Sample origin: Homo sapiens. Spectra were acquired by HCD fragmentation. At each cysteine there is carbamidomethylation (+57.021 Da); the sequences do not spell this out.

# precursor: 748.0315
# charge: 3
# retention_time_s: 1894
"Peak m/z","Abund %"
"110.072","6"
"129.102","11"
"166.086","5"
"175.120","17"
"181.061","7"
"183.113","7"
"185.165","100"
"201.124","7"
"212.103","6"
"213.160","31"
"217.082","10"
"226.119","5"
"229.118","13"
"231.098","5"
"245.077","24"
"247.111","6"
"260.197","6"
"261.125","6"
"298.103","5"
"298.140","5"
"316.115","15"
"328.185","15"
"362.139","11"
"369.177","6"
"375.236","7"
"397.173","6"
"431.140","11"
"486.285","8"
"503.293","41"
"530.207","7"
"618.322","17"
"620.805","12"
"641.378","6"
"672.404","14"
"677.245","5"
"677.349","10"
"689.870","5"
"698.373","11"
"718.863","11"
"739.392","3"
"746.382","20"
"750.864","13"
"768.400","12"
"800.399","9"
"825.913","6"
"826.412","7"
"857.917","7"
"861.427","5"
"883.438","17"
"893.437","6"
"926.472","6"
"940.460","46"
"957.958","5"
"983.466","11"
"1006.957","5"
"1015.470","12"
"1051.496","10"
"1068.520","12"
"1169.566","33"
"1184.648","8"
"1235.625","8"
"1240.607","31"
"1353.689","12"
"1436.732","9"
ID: VLDEADVM[Oxidation]IATQGHQDQSIR [99%]
Mods: oxidation on M8
Error: +1.4 ppm
Share of listed intensity explained: 82%
Stretches of unproven order: V1-L2, S18-I19
Annotated peaks: {"110.072": "imm H", "175.120": "y1", "183.113": "int(SI-H2O)", "185.165": "a2", "201.124": "int(SI)", "213.160": "b2", "217.082": "int(DE-CO)", "229.118": "int(LD)", "245.077": "int(DE)", "247.111": "int(VM[Oxidation])", "261.125": "int(M[Oxidation]I)", "298.103": "int(DEA-H2O)", "316.115": "int(DEA)", "328.185": "b3", "362.139": "int(DVM[Oxidation])", "375.236": "y3", "431.140": "int(DEAD)", "503.293": "y4", "618.322": "y5", "620.805": "y11^2", "677.349": "y12^2", "718.863": "y13-CH4SO^2", "746.382": "y6", "750.864": "y13^2", "768.400": "y14-CH4SO^2", "800.399": "y14^2", "825.913": "y15-CH4SO^2", "826.412": "y15-CH4SO^2 13C", "857.917": "y15^2", "883.438": "y7", "893.437": "y16^2", "940.460": "y8", "957.958": "y17^2", "983.466": "y18-CH4SO^2", "1006.957": "y18-NH3^2", "1015.470": "y18^2", "1051.496": "y9-NH3", "1068.520": "y9", "1169.566": "y10", "1240.607": "y11", "1353.689": "y12", "1436.732": "y13-CH4SO"}